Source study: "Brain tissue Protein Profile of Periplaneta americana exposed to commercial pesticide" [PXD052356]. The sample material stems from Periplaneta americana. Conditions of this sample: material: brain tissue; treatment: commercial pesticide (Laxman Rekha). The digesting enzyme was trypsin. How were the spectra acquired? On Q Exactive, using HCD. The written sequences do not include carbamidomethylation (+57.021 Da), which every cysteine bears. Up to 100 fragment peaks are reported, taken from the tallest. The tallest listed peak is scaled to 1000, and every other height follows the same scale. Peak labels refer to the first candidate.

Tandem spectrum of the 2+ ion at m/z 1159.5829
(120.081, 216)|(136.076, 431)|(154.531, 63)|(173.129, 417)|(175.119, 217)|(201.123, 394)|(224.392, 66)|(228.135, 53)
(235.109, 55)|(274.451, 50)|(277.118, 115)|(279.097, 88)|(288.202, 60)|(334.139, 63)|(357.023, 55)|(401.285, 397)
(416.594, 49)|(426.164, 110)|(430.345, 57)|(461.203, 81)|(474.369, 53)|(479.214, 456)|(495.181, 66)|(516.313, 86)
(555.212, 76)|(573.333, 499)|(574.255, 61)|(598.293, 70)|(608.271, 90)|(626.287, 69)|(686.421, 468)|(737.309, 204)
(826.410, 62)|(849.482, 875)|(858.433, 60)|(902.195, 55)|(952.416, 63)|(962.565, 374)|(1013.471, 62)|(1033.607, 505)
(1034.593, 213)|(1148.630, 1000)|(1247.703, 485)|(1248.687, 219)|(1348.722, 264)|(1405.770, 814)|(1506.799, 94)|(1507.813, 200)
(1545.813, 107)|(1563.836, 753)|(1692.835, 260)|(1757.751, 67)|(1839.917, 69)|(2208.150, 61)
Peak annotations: {"y1": 175.119, "y2": 288.202, "y3": 401.285, "y4": 516.313, "y5": 573.333, "y6": 686.421, "y7": 849.482, "y8": 962.565, "y9": 1033.607, "y10": 1148.630, "y11": 1247.703, "y12": 1348.722, "y13": 1405.770, "y14": 1506.799, "y15": 1563.836, "y17": 1839.917, "b2": 201.123, "b4": 479.214, "b5": 626.287, "y15-H2O": 1545.813, "b4-H2O": 461.203, "b5-H2O": 608.271, "b6-H2O": 737.309, "b9-H2O": 952.416, "a2": 173.129, "int FE": 277.118, "int YD": 279.097, "int FEG": 334.139, "int YDF": 426.164, "immonium F": 120.081, "immonium Y": 136.076}
Possible identities:
1. SIYDFEGTGTVDAIYLGDILR | very strong
Modified residues: none
Elemental formula: C105H160N24O35
Theoretical neutral mass: 2317.1478 Da
Backbone bonds with an ion: 18 of 20
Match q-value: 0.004
From protein: Myosin light chain alkali (G8XWV3)
Protein positions: 18-38
Organism: Periplaneta americana
Neutral mass: 2317.151 Da